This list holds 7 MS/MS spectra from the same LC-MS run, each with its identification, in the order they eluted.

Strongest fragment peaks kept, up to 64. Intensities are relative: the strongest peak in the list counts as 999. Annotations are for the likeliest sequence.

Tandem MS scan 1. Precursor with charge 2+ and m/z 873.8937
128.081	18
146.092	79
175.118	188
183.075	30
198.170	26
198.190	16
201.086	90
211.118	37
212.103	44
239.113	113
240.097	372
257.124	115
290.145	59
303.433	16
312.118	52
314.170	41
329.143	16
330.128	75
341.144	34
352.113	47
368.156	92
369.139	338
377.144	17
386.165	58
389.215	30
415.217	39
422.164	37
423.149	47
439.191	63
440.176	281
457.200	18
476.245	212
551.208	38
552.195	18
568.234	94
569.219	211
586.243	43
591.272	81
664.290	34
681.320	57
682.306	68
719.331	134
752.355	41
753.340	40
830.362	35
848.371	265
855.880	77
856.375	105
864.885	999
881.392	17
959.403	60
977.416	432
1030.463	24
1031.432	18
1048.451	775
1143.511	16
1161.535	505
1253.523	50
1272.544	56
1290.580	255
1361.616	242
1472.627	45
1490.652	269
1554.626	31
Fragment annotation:
y1 +R: 175.12
y2 +D: 290.15
y3 +V: 389.22
y4 +S: 476.25
y5 +D: 591.27
y6 +Q: 719.33
y7 +E: 848.37
y8 +E: 977.42
y9 +A: 1048.45
y10 +L: 1161.54
y11 +E: 1290.58
y12 +A: 1361.62
y13 +E: 1490.65
b2 +QQ: 257.12
b3 +E: 386.17
b4 +A: 457.20
b5 +E: 586.24
y7-H2O: 830.36
y8-H2O: 959.40
y9-NH3: 1031.43
b2-H2O: 239.11
b2-NH3: 240.10
b3-H2O: 368.16
b3-NH3: 369.14
b4-H2O: 439.19
b4-NH3: 440.18
b5-H2O: 568.23
b5-NH3: 569.22
b6-NH3: 682.31
b7-H2O: 752.36
b7-NH3: 753.34
b8-H2O: 881.39
b11-H2O: 1253.52
p-H2O^2: 864.89
internal EA-H2O: 183.08
internal EA: 201.09
internal EAE-H2O: 312.12
internal AEL: 314.17
internal QEA: 329.14
internal EAE: 330.13
Proposed sequence: QQEAELAEEQDSVDR (confidence 0.99)
Calculated mass: 1745.7704 Da | Share of listed intensity explained: 88% | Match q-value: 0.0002

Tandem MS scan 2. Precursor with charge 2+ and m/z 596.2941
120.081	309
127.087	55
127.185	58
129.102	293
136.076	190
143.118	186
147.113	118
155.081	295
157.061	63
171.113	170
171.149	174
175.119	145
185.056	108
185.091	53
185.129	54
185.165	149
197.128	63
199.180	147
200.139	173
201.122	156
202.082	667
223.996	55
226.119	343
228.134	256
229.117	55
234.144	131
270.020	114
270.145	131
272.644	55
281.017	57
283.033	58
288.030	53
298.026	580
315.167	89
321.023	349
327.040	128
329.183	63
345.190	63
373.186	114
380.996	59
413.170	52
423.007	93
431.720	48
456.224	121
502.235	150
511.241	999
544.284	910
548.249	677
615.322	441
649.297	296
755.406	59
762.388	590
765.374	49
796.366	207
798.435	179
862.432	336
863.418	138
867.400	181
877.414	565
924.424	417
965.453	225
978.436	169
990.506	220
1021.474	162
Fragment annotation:
y1 +R: 175.12
y5: 544.28
y5^2: 272.64
y6 +A: 615.32
y7 +F: 762.39
y8 +D: 877.41
y9 +L: 990.51
b2 +SN: 202.08
b3 +L: 315.17
y7-NH3^2: 373.19
b2-NH3: 185.06
b4-NH3: 413.17
imm(F): 120.08
Proposed sequence: SNLDFAPSQGR (confidence 0.99)
Calculated mass: 1190.5680 Da | Share of listed intensity explained: 31% | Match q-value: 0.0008

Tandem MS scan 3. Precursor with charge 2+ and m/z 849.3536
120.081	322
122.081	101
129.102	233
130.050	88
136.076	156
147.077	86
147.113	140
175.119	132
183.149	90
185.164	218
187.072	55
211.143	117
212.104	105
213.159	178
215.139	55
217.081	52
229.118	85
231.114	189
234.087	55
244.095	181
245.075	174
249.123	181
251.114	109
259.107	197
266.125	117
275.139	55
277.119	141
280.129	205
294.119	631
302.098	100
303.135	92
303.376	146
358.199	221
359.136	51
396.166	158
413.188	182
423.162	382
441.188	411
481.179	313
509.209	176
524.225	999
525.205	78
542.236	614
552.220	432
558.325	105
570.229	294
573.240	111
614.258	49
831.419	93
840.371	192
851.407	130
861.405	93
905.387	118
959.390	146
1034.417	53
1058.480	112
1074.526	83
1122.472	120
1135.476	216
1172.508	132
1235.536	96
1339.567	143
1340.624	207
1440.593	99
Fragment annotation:
y1 +K: 147.11
y5: 614.26
y7 +YQ: 905.39
y8 +E: 1034.42
y9 +T: 1135.48
y11 +GF: 1339.57
y12 +T: 1440.59
b3 +C(+57.02)PT: 359.14
y1-H2O: 129.10
y8-NH3^2: 509.21
imm(F): 120.08
imm(Y): 136.08
Proposed sequence: C(+57.02)PTGFTEYQGSC(+57.02)YK (confidence 0.90)
Calculated mass: 1696.6861 Da | Share of listed intensity explained: 15% | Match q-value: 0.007

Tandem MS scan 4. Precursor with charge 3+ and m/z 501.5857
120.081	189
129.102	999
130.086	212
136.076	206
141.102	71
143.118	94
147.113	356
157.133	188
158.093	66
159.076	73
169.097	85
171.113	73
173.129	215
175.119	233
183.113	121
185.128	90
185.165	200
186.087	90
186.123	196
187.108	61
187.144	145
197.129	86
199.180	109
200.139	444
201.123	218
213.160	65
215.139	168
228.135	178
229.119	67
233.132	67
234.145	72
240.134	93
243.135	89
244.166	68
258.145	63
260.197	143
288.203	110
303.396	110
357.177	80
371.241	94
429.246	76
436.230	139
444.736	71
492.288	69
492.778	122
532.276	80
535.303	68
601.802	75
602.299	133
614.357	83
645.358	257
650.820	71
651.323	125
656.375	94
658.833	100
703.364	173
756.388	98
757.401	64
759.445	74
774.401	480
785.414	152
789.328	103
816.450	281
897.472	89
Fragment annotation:
y1 +R: 175.12
y3 +PV: 371.24
y3^2: 186.12
y6 +GEV: 656.38
y7 +E: 785.41
y11^2: 601.80
y1-NH3: 158.09
Proposed sequence: KDGGC(+57.02)TVEGEVPVR (confidence 0.90)
Calculated mass: 1501.7195 Da | Share of listed intensity explained: 10% | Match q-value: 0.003

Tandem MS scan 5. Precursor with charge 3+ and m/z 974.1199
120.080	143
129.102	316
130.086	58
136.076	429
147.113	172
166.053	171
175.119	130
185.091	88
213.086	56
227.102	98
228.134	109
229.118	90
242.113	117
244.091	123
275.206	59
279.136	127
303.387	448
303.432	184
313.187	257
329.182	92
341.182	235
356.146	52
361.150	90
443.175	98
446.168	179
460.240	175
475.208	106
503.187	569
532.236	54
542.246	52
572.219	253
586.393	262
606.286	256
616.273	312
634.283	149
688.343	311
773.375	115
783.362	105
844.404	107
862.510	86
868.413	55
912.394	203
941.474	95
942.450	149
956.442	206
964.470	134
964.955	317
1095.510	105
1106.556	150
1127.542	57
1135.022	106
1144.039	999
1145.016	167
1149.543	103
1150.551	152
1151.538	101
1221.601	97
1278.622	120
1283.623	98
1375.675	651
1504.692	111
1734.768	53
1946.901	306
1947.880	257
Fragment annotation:
y1 +K: 147.11
y2 +K: 275.21
y5 +PTI: 586.39
y7 +FE: 862.51
y10 +DED: 1221.60
y11 +G: 1278.62
y12 +P: 1375.68
y12^2: 688.34
y17: 1946.90
y20^2 +SGV: 1095.51
y21^2 +P: 1144.04
b3 +EGG: 244.09
b7: 634.28
y1-H2O: 129.10
y1-NH3: 130.09
y17-H2O^2: 964.96
y21-H2O^2: 1135.02
b5-H2O: 446.17
b6-H2O: 503.19
b7-H2O: 616.27
b11-H2O: 956.44
a7: 606.29
internal PS: 185.09
internal PD: 213.09
internal EP: 227.10
internal GGL: 228.13
internal PSG: 242.11
internal PSGV: 341.18
internal EEP: 356.15
internal PDTE: 443.18
internal PDTEE: 572.22
imm(F): 120.08
imm(Y): 136.08
Proposed sequence: EGGYGGLPSGVPDTEEPGDEDFEPTIKK (confidence 0.90)
Calculated mass: 2919.3298 Da | Share of listed intensity explained: 64% | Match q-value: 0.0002

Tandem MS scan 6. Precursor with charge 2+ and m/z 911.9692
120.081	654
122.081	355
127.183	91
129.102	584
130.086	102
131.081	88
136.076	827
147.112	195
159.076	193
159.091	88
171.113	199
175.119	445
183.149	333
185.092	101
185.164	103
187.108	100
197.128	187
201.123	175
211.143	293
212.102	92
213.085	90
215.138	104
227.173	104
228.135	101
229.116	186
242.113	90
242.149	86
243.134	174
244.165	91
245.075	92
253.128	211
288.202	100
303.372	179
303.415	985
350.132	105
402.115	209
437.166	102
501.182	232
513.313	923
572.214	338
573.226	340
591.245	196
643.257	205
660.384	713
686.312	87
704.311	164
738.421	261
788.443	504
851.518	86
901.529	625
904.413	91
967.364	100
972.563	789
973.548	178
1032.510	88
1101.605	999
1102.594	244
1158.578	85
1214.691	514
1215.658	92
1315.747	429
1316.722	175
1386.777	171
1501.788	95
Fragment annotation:
y1 +R: 175.12
y2 +I: 288.20
y4 +PQ: 513.31
y5 +F: 660.38
y6 +Q: 788.44
y7 +L: 901.53
y8 +A: 972.56
y9 +E: 1101.61
y10 +L: 1214.69
y11 +T: 1315.75
y12 +A: 1386.78
y13 +D: 1501.79
b2 +SA: 159.08
b4 +YD: 437.17
b6-H2O: 591.25
b9-H2O: 904.41
a2: 131.08
internal TL-H2O: 197.13
internal TL: 215.14
internal LQ: 242.15
internal LE: 243.13
internal AYD: 350.13
imm(F): 120.08
imm(Y): 136.08
Proposed sequence: SAYDATLEALQFPQIR (confidence 0.99)
Calculated mass: 1821.9261 Da | Share of listed intensity explained: 54% | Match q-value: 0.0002

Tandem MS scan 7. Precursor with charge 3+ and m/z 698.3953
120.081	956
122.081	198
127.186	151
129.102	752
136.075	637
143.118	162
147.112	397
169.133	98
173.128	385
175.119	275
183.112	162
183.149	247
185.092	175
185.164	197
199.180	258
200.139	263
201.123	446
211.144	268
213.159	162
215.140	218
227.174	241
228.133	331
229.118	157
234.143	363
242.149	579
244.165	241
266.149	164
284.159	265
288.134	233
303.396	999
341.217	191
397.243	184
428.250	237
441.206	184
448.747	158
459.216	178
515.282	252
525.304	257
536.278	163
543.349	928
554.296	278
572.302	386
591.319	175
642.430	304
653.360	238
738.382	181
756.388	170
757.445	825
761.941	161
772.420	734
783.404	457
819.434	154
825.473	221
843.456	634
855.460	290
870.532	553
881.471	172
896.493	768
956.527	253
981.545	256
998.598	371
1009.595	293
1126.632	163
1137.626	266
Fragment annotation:
y1 +K: 147.11
y2 +P: 244.17
y4 +PS: 428.25
y5 +S: 515.28
y8 +GSI: 772.42
y9 +A: 843.46
y10 +L: 956.53
y17^2: 855.46
b2 +NL: 228.13
b7: 783.40
b8 +L: 896.49
b8^2: 448.75
b10 +LQ: 1137.63
y1-H2O: 129.10
y19-NH3^2: 981.55
a2: 200.14
internal LAG: 242.15
Proposed sequence: NLRNDVALLQLAGSISPSPK (confidence 0.99)
Calculated mass: 2092.1641 Da | Share of listed intensity explained: 33% | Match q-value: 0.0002

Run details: Enzymatic digestion was performed using trypsin. Peptide fragmentation: HCD.